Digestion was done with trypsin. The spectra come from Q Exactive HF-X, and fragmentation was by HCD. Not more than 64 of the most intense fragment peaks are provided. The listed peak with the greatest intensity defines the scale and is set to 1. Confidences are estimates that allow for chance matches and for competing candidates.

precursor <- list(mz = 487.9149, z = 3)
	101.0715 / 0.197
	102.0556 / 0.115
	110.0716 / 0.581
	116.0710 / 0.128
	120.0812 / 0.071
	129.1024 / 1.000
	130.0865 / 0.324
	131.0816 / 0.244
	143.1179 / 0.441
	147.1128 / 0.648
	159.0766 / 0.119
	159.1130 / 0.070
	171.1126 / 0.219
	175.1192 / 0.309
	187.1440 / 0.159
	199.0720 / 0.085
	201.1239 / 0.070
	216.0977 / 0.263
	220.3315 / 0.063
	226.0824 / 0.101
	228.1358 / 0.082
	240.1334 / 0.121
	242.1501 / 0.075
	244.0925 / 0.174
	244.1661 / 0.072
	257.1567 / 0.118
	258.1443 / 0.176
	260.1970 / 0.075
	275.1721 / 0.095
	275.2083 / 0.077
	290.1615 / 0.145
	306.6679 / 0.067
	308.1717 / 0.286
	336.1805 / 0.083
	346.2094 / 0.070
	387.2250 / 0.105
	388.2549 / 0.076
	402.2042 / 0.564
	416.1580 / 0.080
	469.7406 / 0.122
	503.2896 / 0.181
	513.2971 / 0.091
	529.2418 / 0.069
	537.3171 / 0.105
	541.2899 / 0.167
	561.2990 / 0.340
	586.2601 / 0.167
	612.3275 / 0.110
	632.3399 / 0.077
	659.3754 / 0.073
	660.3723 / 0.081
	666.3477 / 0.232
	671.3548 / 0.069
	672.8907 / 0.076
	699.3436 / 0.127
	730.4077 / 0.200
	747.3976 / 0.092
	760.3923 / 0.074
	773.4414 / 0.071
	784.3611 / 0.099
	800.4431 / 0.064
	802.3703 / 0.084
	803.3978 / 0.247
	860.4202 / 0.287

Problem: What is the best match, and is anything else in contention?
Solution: MRPGVACSVSQAQK, high

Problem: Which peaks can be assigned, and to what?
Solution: 101.0715 -> imm(Q); 129.1024 -> y1-H2O; 130.0865 -> y1-NH3; 147.1128 -> y1; 228.1358 -> int. GVA; 258.1443 -> y2-NH3; 275.1721 -> y2; 306.6679 -> b6++; 346.2094 -> y3; 513.2971 -> a5; 541.2899 -> b5; 561.2990 -> y5; 612.3275 -> b6; 660.3723 -> y6; 747.3976 -> y7; 784.3611 -> b8-H2O; 802.3703 -> b8